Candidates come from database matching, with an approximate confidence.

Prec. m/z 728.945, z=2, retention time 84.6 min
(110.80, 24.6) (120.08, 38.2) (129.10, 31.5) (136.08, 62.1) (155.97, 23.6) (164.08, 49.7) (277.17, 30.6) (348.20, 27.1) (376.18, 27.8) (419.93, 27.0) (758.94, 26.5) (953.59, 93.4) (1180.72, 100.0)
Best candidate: (+26.02)-HLAGVPLIGWVLR
Assignment confidence: uncertain
Could also be: -
Assignments: 1180.72 = y11, 953.59 = y8, 164.08 = b1, 277.17 = b2, 348.20 = b3

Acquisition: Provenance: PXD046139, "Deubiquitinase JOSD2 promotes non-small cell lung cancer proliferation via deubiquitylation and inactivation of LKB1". Sampled organism(s): Homo sapiens. 293FT/293T cells expressing JOSD2-HA or JOSD2-SBP (or vector); NP40/RIPA lysis; HA-bead or streptavidin pull-down; on-bead trypsin digestion; LC-MS/MS on a Q Exactive Plus. The sample: material: cell lysate affinity pull-down. enzyme=trypsin. Precursors were fragmented using HCD; instrument: Q Exactive Plus.